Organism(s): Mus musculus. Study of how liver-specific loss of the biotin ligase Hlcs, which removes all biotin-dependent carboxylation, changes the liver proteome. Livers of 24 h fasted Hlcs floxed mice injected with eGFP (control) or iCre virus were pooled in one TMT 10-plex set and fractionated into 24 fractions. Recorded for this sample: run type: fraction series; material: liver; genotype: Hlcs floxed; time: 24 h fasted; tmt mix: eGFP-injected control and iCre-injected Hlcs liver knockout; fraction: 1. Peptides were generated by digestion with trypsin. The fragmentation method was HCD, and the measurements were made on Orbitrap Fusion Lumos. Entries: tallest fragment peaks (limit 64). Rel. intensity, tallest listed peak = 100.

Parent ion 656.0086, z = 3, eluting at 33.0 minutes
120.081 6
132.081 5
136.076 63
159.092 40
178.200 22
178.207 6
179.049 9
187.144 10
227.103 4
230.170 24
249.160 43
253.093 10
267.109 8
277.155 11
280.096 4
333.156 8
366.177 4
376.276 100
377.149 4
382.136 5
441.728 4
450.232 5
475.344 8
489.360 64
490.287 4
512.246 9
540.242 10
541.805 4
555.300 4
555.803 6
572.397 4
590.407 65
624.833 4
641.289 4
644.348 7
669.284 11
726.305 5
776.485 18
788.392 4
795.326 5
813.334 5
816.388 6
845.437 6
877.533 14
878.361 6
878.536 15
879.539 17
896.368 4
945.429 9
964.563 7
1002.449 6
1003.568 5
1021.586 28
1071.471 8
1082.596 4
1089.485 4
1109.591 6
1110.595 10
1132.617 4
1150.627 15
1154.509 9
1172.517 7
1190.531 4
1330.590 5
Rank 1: LYSSIDHEGSTWTIK[+229.1629]
ID confidence: very high
Could also be: none found
Precursor mass error: -0.3 ppm; Cleavages seen: 10 of 14; Species: Mus musculus; Observed mass: 1965.004 Da
Explained peaks: imm Y at 136.076 | imm W at 159.092 | whole tag at 230.170 | a2 at 249.160 | DH internal at 253.093 | HE internal at 267.109 | b2 at 277.155 | IDH internal at 366.177 | y1 at 376.276 | DHE internal at 382.136 | y2 at 489.360 | y3-H2O at 572.397 | y3 at 590.407 | y9^2 at 644.348 | y4 at 776.485 | a7 at 788.392 | b7 at 816.388 | y13^2 at 845.437 | y5 at 877.533 | y5 isotope at 878.536 | y5 2nd isotope at 879.539 | b8 at 945.429 | y6 at 964.563 | b9 at 1002.449 | y7-H2O at 1003.568 | y7 at 1021.586 | b10-H2O at 1071.471 | b10 at 1089.485 | y8-H2O at 1132.617 | y8 at 1150.627 | b11-H2O at 1172.517 | b11 at 1190.531